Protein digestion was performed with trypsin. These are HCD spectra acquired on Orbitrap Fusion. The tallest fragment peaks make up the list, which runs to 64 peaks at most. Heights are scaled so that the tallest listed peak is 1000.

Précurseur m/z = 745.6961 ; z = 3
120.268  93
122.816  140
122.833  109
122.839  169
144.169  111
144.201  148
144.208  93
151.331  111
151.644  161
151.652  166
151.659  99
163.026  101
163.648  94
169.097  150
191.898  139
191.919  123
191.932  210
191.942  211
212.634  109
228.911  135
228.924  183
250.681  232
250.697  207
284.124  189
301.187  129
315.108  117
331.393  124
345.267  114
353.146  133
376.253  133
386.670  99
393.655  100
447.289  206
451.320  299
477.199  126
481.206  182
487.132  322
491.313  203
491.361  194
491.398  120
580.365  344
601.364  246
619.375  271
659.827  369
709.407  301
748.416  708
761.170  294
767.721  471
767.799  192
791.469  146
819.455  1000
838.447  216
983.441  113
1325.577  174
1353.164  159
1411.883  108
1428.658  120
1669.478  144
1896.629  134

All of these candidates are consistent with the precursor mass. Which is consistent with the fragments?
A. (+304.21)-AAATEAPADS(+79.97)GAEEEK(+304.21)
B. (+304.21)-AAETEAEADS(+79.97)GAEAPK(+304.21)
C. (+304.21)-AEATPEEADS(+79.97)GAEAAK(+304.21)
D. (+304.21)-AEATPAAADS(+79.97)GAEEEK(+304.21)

Option: A; peptide: (+304.21)-AAATEAPADS(+79.97)GAEEEK(+304.21). Per candidate, the matched b and y ions number 9 for A, 3 for B, 2 for C and 5 for D.

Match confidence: 99%
Ions assigned:
819.455	b6
748.416	b5
659.827	y10-H3PO4(2+)
580.365	y2
709.407	y3
451.320	y1
619.375	b4
601.364	b4-H2O
838.447	y4
447.289	b2
284.124	internal PAD
376.253	b1